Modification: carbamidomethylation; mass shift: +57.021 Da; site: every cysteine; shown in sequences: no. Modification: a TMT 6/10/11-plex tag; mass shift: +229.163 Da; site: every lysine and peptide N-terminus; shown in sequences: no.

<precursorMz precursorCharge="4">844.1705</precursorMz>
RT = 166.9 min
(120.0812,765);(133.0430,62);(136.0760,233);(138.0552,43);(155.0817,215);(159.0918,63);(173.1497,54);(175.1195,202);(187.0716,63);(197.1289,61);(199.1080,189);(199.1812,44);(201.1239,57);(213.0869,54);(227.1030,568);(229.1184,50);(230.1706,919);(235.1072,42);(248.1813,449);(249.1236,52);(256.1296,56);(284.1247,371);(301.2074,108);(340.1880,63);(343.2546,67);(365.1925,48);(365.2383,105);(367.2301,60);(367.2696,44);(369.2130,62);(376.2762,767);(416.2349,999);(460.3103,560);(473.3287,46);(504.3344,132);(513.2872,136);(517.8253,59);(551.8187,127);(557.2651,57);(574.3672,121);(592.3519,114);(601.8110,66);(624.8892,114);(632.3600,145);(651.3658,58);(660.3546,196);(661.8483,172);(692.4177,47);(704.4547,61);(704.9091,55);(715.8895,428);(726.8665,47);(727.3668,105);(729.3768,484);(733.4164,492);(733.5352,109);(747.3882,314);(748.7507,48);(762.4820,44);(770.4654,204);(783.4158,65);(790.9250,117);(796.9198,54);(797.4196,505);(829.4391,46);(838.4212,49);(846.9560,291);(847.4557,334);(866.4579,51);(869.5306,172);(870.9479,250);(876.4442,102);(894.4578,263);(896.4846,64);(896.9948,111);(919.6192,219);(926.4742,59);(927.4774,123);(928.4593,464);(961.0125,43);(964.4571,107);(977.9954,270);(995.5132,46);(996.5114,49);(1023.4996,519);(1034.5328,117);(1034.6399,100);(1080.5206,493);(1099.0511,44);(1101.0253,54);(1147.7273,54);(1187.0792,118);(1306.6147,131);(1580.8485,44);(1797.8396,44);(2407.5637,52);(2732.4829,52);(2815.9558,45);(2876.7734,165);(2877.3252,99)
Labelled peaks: 376.2762: y1 +K, 733.5352: y2 +K, 367.2696: y2++, 919.6192: y3 +W, 460.3103: y3++, 1034.6399: y4 +D, 517.8253: y4++, 1147.7273: y5 +I, 574.3672: y5++, 624.8892: y6++ +T, 704.9091: y7++ +C, 733.4164: y8++ +G, 1580.8485: y9 +D, 790.9250: y9++, 870.9479: y10++ +C, 928.4593: y11++ +D, 977.9954: y12++ +V, 1034.5328: y13++ +I, 1099.0511: y14++ +E, 876.4442: y18+++, 301.2074: b1 +A, 416.2349: b2 +D, 513.2872: b3 +P, 660.3546: b4 +F, 747.3882: b5 +S, 894.4578: b6 +F, 1023.4996: b7 +E, 1080.5206: b8 +G, 1306.6147: b10 +PE, 729.3768: b5-H2O, 632.3600: a4, 866.4579: a6, 155.0817: internal GP, 187.0716: internal EG, 199.1080: internal PE-CO, 201.1239: internal ID-CO, 213.0869: internal DP, 227.1030: internal PE, 229.1184: internal ID, 235.1072: internal FS, 284.1247: internal EGP, 340.1880: internal PEI, 120.0812: imm. F, 133.0430: imm. C(cam), 159.0918: imm. W, 230.1706: cleaved tag
Rank 1: ADPFSFEGPEIVDCDGCTIDWKK
Certainty: confident, 99%
Error: -2.5 ppm
Share of listed intensity explained: 65%
Backbone bonds with an ion: 22 of 22
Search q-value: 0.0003
Protein's organism: Homo sapiens
Measured neutral mass: 3372.653 Da
Stretches of unproven order: none

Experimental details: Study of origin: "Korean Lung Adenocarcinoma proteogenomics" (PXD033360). Organism(s): Homo sapiens. Experimental condition: material: lung tissue; clinical group: never-smoker lung adenocarcinoma without EGFR or ALK alteration; extract: tryptic peptides, high-pH reversed-phase fraction, global proteome; fraction: 12. Proteins were cut into peptides with trypsin. Setup: Q Exactive, HCD.